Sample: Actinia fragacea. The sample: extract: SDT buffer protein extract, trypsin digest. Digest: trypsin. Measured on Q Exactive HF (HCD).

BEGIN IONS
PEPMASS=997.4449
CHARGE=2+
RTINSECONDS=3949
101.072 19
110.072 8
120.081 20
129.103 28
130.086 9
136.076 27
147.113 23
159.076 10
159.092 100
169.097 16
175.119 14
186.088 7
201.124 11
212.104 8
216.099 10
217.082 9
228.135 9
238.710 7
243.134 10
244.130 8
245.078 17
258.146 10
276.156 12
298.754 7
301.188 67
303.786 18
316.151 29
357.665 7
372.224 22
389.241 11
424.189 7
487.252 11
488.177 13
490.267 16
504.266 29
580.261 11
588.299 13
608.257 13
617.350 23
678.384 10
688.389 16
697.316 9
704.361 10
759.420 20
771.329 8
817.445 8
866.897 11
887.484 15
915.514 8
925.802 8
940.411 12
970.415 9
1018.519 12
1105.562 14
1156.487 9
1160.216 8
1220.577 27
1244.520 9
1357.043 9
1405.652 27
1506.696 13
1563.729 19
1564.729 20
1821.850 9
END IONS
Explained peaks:
147.113,y1 +K
276.156,y2 +E
389.241,y3 +L
504.266,y4 +D
617.350,y5 +L
688.389,y6 +A
759.420,y7 +A
887.484,y8 +Q
1018.519,y9 +M
1105.562,y10 +S
1220.577,y11 +D
1405.652,y13 +GQ
1506.696,y14 +T
1563.729,y15 +G
245.078,b2 +DE
488.177,b4 +WG
129.103,y1-H2O
130.086,y1-NH3
258.146,y2-H2O
866.897,y16-NH3^2
217.082,a2
159.076,int(GT)
186.088,int(GQ)
216.099,int(GTG)
243.134,int(LE)
101.072,Q immonium
159.092,W immonium
1564.729,y15 iso1
Ranked matches:
#1 DEWGTGQDSMQAALDLEK, 99%
PTMs: none
Formula: C83H128N22O33S
Theoretical neutral mass: 1992.8735 Da
Backbone bonds with an ion: 15 of 17
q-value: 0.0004
Protein: Ferritin (LOC116295310, A0A6P8I236)
Residues: 87-104